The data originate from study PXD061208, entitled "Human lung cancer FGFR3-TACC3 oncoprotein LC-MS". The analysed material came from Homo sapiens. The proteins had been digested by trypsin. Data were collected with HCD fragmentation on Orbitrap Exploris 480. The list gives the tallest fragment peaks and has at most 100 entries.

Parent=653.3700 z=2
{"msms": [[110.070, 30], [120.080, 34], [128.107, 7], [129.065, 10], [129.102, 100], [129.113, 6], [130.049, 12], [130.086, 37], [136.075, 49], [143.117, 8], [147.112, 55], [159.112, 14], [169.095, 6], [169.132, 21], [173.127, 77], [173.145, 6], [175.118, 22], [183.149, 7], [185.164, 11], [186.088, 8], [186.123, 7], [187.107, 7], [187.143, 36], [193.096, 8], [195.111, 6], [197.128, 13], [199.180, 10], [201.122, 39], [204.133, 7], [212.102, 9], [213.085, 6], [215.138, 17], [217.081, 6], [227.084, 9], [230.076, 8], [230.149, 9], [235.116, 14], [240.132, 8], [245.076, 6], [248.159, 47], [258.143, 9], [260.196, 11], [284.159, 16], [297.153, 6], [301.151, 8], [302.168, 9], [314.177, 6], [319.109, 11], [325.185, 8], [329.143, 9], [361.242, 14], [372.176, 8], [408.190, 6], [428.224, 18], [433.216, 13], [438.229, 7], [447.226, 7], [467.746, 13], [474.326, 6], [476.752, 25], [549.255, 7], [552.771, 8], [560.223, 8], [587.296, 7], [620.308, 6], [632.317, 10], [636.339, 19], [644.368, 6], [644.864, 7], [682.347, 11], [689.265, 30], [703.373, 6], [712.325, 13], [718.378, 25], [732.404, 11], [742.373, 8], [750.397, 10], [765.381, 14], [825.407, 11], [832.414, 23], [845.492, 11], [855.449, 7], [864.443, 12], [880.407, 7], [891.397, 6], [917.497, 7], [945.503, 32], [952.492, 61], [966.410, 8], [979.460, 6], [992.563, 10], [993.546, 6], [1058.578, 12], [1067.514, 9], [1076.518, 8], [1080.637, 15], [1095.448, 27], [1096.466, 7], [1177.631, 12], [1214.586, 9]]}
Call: KGQFIEELITK, probability 99%
Modified residues: none | Chemical formula: C60H100N14O18 | Share of listed intensity explained: 31% | Backbone bonds with an ion: 10 of 10 | Source protein: Activating signal cointegrator 1 (TRIP4, Q15650) | Observed mass: 1304.725 Da
Explained peaks: 120.080 immonium F, 129.102 y1-H2O, 130.086 y1-NH3, 147.112 y1, 169.095 b2-NH3, 186.123 b2, 230.149 y2-H2O, 248.159 y2, 297.153 b3-NH3, 314.177 b3, 361.242 y3, 372.176 internal-IEE, 474.326 y4, 644.368 parent-H2O²⁺, 644.864 parent-NH3²⁺, 703.373 b6, 732.404 y6, 832.414 b7, 845.492 y7, 917.497 a8, 945.503 b8, 992.563 y8, 1058.578 b9, 1177.631 y10